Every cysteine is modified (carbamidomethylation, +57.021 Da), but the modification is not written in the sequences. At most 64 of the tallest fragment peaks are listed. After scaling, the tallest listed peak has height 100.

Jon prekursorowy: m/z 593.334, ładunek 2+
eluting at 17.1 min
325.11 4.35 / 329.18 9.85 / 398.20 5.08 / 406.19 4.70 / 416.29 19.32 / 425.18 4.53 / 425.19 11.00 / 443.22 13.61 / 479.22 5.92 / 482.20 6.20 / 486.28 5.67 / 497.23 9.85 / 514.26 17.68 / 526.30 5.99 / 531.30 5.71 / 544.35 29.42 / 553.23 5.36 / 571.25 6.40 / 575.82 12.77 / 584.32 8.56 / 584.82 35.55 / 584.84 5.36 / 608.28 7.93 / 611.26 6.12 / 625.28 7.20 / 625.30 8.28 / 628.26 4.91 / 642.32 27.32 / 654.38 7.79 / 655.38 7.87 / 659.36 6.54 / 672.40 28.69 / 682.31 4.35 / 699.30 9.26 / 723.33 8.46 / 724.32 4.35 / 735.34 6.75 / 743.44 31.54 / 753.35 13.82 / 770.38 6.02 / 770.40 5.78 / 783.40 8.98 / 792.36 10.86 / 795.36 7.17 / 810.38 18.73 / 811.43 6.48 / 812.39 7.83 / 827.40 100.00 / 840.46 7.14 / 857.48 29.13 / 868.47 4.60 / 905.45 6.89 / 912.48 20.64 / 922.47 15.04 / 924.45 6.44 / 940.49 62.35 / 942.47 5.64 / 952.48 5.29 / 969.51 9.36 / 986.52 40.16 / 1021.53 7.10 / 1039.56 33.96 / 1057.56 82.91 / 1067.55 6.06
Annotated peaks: [(416.29, "y4+"), (544.35, "y5+ +Q"), (672.40, "y6+ +Q"), (743.44, "y7+ +A"), (857.48, "y8+ +N"), (986.52, "y9+ +E"), (1057.56, "y10+ +A"), (329.18, "b3+ +KAE"), (443.22, "b4+ +N"), (514.26, "b5+ +A"), (642.32, "b6+ +Q"), (770.38, "b7+ +Q"), (827.40, "b8+ +G"), (940.49, "b9+ +I"), (1039.56, "b10+ +V"), (655.38, "y6-NH3+"), (840.46, "y8-NH3+"), (969.51, "y9-NH3+"), (497.23, "b5-NH3+"), (625.30, "b6-NH3+"), (753.35, "b7-NH3+"), (810.38, "b8-NH3+"), (922.47, "b9-H2O+"), (1021.53, "b10-H2O+"), (584.32, "prec-H2O++"), (584.82, "prec-NH3++")]
Assignment: KAENAQQGIVK
P(correct): 0.99
Modified residues: none | Theoretical neutral mass: 1184.6513 Da | Explained intensity: 72% | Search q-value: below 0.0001 | Protein's organism: Chryseobacterium nematophagum | Precursor neutral mass: 1184.653 Da

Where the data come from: Origin (species): Chryseobacterium nematophagum. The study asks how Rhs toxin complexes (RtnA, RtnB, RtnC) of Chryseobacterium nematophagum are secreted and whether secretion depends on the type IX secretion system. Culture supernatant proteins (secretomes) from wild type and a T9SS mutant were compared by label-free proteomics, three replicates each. The sample: material: culture supernatant (secreted proteins); time: overnight culture; extract: TCA precipitation. Digestion enzyme: trypsin. Measurements were performed with timsTOF HT as the instrument.